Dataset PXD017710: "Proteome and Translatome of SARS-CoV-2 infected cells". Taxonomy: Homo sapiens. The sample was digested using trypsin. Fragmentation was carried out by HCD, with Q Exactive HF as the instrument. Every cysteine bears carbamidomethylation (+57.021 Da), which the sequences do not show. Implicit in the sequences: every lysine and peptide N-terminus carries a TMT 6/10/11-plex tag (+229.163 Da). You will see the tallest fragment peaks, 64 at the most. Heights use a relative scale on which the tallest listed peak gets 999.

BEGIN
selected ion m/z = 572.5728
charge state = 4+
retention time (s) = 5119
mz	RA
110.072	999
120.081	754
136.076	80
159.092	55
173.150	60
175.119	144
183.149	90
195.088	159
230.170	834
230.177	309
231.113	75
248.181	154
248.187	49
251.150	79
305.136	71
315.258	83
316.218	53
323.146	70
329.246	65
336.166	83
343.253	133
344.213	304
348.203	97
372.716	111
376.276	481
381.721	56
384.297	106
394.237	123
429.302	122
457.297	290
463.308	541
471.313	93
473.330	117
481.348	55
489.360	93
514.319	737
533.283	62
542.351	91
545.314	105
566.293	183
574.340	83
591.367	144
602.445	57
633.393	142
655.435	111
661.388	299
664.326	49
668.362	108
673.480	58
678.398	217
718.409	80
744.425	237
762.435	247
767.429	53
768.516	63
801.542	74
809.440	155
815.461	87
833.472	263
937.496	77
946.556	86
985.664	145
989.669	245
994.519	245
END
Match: NLGFTAIPLHGQMSQSK (99%)
Elemental formula: C96[13C]8H169N25[15N]2O28S
Theoretical neutral mass: 2286.2560 Da
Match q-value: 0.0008
Observed mass: 2286.262 Da
Residues whose order the peaks leave open: P8-L9
Fragment annotation: 110.072 = immonium H, 120.081 = immonium F, 195.088 = internal-HG, 230.170 = whole tag, 251.150 = internal-LH, 316.218 = a1, 323.146 = internal-HGQ, 344.213 = b1, 348.203 = internal-PLH, 376.276 = y1, 429.302 = a2, 457.297 = b2, 463.308 = y2, 514.319 = b3, 533.283 = internal-PLHGQ, 566.293 = y8(2+), 574.340 = y3-NH3, 591.367 = y3, 633.393 = a4, 661.388 = b4, 664.326 = internal-PLHGQM, 678.398 = y4, 744.425 = b5-H2O, 762.435 = b5, 809.440 = y5, 815.461 = b6-H2O, 833.472 = b6, 937.496 = y6, 946.556 = b7, 994.519 = y7